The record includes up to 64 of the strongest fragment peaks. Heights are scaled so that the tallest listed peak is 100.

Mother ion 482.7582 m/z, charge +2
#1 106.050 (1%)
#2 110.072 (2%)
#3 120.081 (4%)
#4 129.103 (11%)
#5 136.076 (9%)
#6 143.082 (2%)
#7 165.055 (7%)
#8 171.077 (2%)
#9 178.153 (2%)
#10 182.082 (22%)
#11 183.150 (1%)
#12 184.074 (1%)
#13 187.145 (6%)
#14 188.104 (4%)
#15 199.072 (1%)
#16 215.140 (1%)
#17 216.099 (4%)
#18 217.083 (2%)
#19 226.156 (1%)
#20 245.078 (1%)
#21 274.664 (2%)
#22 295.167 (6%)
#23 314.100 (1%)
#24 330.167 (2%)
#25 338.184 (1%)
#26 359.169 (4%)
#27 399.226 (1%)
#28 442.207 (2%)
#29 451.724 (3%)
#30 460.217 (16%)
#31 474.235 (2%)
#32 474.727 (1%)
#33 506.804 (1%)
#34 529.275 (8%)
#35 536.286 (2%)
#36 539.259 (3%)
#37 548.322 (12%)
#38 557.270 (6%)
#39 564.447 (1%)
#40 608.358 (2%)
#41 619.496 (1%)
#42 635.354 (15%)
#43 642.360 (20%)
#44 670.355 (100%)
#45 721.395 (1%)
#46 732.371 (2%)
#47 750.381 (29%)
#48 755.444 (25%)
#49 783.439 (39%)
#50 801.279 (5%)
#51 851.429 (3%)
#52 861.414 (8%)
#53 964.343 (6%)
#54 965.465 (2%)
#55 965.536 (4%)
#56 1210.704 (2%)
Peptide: LTSDPRLY - uncertain; alternatively LTDSPRLY - outside chance
Precursor neutral mass: 963.502 Da
Fragment annotation (first sequence):
182.082	y1
295.167	y2
548.322	y4
274.664	y4(2+)
750.381	y6
851.429	y7
215.140	b2
670.355	b6
783.439	b7
732.371	y6-H2O
187.145	a2
642.360	a6
755.444	a7
136.076	Imm-Y

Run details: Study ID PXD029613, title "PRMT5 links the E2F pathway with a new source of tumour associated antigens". Sampled organism(s): Homo sapiens. Conditions of this sample: strain: HCT116; material: colon cancer cells. No protease step here; the peptides were measured undigested. The experiment used Orbitrap Fusion Lumos as its mass spectrometer.